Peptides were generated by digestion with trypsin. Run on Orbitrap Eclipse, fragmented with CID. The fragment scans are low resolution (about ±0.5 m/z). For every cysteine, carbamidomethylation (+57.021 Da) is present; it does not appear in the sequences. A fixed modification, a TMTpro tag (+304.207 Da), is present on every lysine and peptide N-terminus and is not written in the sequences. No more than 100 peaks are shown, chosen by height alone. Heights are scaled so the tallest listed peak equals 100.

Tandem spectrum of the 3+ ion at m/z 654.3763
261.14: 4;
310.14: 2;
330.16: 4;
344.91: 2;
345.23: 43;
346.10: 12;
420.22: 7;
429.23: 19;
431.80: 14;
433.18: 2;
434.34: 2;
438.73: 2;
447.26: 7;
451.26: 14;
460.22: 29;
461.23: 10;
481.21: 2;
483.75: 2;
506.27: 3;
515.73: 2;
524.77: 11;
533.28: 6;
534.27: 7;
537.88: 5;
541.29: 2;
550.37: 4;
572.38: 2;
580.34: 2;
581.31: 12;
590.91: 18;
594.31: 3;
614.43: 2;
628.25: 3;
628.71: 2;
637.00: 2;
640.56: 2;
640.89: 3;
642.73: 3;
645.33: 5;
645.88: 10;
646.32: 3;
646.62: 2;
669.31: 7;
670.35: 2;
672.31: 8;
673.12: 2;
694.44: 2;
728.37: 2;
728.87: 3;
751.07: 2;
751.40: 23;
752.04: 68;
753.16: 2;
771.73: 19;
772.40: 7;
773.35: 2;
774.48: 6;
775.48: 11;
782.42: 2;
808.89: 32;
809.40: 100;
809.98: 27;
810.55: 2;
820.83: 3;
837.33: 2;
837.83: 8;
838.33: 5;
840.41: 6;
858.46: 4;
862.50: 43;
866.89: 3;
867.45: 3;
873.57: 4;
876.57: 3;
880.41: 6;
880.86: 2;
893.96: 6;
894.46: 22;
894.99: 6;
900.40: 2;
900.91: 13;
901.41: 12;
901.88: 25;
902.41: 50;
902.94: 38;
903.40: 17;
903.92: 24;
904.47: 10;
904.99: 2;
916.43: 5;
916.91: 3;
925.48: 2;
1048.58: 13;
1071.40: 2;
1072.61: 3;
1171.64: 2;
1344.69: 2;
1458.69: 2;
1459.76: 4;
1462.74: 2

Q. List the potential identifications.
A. DLLQVFLRPDDGIR, near certain, 99%

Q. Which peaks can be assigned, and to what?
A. 345.23 = y(3), 460.22 = y(4), 672.31 = y(6), 594.31 = y(10) 2+, 771.73 = y(13) 2+, 420.22 = b(1), 533.28 = b(2), 774.48 = b(4), 873.57 = b(5), 645.88 = b(8) 2+, 751.40 = b(10) 2+, 809.40 = b(11) 2+, 894.46 = b(13) 2+, 461.23 = y(4) 13C, 673.12 = y(6) 13C

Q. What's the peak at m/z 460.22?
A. m/z 460.22 corresponds to y(4), i.e. the last 4 residues (DGIR), charge 1+.

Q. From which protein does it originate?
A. Inosine-5'-monophosphate dehydrogenase (KY5_7218, A0A291QL50), residues 143 to 156; number of other genes with the same peptide: 1.